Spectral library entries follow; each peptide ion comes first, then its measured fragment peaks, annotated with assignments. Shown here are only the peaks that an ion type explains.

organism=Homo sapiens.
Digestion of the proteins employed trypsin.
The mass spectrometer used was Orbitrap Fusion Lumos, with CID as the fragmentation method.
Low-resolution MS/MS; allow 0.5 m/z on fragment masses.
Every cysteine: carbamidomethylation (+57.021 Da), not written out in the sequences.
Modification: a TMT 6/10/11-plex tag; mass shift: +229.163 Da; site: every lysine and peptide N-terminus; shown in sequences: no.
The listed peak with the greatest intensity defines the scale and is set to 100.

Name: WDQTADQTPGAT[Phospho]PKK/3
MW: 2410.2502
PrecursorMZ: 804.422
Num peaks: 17
376.2 7 y1
415.9 100 y3^2 or b1
457.4 6 y4-H3PO4^2
531.0 30 b2
570.0 52 y7-H3PO4^2
618.9 19 y7^2
684.5 13 y9-H3PO4^2
830.6 14 y3
892.0 6 y13-H3PO4^2
946.3 32 b6
947.4 8 b6 isotope
1074.3 6 b7
1138.6 7 y7-H3PO4
1175.5 15 b8
1176.4 8 b8 isotope
1483.7 25 b12-H3PO4
1484.8 17 b12-H3PO4 isotope
Assignment confidence: 98%